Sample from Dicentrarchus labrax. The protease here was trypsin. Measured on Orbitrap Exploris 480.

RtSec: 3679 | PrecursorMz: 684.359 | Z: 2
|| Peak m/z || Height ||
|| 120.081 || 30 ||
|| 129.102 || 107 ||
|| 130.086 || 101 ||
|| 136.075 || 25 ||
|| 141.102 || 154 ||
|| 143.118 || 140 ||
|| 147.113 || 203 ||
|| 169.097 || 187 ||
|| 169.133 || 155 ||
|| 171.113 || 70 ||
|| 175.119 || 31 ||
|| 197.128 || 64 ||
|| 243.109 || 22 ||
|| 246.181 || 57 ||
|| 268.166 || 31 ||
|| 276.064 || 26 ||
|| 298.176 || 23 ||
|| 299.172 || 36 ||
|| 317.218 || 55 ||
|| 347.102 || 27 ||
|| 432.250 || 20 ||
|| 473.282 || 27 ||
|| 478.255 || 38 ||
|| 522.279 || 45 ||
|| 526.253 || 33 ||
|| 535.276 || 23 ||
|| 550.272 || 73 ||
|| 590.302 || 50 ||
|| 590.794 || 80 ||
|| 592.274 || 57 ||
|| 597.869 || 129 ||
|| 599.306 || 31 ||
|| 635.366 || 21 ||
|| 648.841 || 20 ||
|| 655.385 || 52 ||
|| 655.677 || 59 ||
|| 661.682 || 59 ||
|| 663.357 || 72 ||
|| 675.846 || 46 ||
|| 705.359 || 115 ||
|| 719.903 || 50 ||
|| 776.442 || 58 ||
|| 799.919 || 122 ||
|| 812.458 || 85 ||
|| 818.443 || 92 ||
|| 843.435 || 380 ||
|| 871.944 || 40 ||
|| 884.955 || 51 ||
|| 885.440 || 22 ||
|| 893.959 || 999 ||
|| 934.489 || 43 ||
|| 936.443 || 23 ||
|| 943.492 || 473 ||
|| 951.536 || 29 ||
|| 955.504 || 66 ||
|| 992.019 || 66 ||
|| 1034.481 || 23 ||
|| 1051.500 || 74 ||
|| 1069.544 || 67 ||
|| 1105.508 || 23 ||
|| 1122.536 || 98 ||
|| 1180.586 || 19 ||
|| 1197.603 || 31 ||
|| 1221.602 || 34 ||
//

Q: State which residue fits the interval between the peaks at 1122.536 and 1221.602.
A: Spacing 99.066 -> valine (V), residue mass 99.068.

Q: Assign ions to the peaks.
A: 147.113 y1, 143.118 a2, 705.359 y6, 129.102 y1-H2O, 130.086 y1-NH3, 1122.536 b10, 818.443 y7, 590.794 y10-NH3++, 1051.500 b9, 550.272 b5, 663.357 b6, 171.113 b2, 1069.544 y9, 955.504 y8, 776.442 b7, 246.181 y2, 592.274 y5, 317.218 y3, 590.302 y10-H2O++, 675.846 prec-NH3++, 522.279 a5, 478.255 y8++, 299.172 b3, 1221.602 b11, 526.253 b9++, 599.306 y10++, 1197.603 y10, 347.102 int C[+57.0215]DA, 1105.508 b10-NH3, 1034.481 b9-NH3, 535.276 y9++, 635.366 a6, 648.841 y11++, 1180.586 y10-NH3

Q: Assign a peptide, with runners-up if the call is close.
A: AVQNHIIC[+57.0215]DAVK
Estimated probability: 0.99